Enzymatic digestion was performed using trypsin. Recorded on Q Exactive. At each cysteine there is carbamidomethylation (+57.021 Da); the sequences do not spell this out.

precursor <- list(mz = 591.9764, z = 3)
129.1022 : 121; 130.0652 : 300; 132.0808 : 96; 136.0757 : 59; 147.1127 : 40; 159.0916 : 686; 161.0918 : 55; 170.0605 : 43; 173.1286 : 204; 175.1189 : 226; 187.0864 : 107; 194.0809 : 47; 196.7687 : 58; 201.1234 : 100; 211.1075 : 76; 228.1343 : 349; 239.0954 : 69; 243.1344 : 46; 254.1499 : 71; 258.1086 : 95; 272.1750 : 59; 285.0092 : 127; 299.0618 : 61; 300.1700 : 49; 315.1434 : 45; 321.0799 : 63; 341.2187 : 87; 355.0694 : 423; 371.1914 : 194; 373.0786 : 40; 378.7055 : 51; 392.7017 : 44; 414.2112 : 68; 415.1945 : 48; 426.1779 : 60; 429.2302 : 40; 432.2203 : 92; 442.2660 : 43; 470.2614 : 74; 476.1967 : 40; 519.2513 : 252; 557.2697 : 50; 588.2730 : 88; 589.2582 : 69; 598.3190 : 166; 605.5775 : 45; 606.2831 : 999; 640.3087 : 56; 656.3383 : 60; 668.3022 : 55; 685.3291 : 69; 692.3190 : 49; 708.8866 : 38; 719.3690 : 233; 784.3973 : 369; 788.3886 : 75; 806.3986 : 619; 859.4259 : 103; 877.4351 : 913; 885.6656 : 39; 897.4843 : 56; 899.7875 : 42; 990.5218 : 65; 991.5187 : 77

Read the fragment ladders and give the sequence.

Converting the precursor at m/z 591.9764 (3+) to neutral mass gives 1772.907 Da.

Reading from the C-terminal end, the y series starts at water plus a proton (19.018):
y1 175.1189: +156.1011 = R
y3 432.2203: +257.1014 = a gap consistent with A + W, or C(+57.02) + P, or E + Q
y4 519.2513: +87.0310 = S
y5 606.2831: +87.0318 = S
y6 719.3690: +113.0859 = L/I
y7 806.3986: +87.0296 = S
y8 877.4351: +71.0365 = A
y9 990.5218: +113.0867 = L/I
From the last y ion up to MH+: 783.39 = a gap (residues unknown)

From a start of one proton (1.007), the b ions read from the N-terminal end:
b2 228.1343: +227.1270 = a gap consistent with A + R, or L/I + N, or Q + V
b3 341.2187: +113.0844 = L/I
b4 470.2614: +129.0427 = E
b5 598.3190: +128.0576 = Q
b6 784.3973: +186.0783 = W
b7 897.4843: +113.0870 = L/I

Result: [gap 227.1270]LEQWLASLSS[gap 257.1014]R, incomplete where a mass is shown. Read L as L or I.

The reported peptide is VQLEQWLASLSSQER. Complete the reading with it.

227.1270 Da is VQ, whose residues add up to 227.127.
257.1014 Da is QE, whose residues add up to 257.101.
The whole peptide comes to 1772.906 Da, against 1772.907 measured.

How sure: firm, 99%
Fragment matches:
  606.2831 y5
  877.4351 y8
  159.0916 Imm-W
  806.3986 y7
  784.3973 b6
  228.1343 b2
  519.2513 y4
  719.3690 y6
  175.1189 y1
  173.1286 int SL-CO
  371.1914 int QLE
  598.3190 b5
  859.4259 y8-H2O
  201.1234 int SL
  258.1086 int EQ
  432.2203 y3
  588.2730 y5-H2O
  341.2187 b3
  991.5187 y9+i
  211.1075 b2-NH3
  788.3886 y7-H2O
  470.2614 b4
  589.2582 y5-NH3
  414.2112 y3-H2O
  990.5218 y9
  272.1750 int WL-CO
  897.4843 b7
  557.2697 int LEQW
  300.1700 int WL
  415.1945 y3-NH3
  243.1344 int LE
  315.1434 int QW
  442.2660 a4